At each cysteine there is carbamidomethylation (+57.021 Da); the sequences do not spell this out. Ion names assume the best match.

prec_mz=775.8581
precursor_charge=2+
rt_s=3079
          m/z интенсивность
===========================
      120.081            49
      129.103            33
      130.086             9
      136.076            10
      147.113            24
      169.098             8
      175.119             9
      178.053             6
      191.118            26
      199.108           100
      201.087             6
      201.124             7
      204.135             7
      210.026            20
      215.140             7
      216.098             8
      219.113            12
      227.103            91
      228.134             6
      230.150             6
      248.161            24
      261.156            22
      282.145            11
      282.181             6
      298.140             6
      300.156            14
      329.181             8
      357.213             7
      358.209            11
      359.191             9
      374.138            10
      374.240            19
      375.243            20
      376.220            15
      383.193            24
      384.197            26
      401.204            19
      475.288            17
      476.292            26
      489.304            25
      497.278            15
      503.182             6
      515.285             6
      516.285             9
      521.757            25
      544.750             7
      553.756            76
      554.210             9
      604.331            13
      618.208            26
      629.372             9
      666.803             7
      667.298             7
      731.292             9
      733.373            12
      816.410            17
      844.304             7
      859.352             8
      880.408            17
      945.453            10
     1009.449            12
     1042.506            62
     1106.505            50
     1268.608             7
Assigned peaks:
553.756 → y9^2
1042.506 → y9-CH4SO
1106.505 → y9
120.081 → immonium F
129.103 → y1-H2O
618.208 → internal PEM[Oxidation]ED
191.118 → a2
489.304 → y4
521.757 → y9-CH4SO^2
248.161 → y2
147.113 → y1
880.408 → y7
816.410 → y7-CH4SO
376.220 → y3
604.331 → y5
733.373 → y6
1009.449 → y8
219.113 → b2
358.209 → y3-H2O
945.453 → y8-CH4SO
374.138 → internal PEM[Oxidation]
731.292 → internal PEM[Oxidation]EDI
359.191 → y3-NH3
130.086 → y1-NH3
666.803 → y11^2
544.750 → y9-H2O^2
1268.608 → y11-CH4SO
503.182 → internal EPEM[Oxidation]
230.150 → y2-H2O
298.140 → internal APE
Candidate: FAPEPEM[Oxidation]EDIQTK (very strong, 99%)
Modifications: oxidation on M7 | Chemical formula: C67H103N15O25S | Calculated mass: 1549.6970 Da | Intensity explained: 52% | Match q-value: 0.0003 | Stretches of unproven order: F1-A2, P3-E4

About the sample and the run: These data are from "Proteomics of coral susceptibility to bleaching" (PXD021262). Sample details: organism: Montipora capitata; material: coral tissue and skeletal matrix. The protease here was trypsin. For these measurements the instrument was Q Exactive and fragmentation was done by HCD.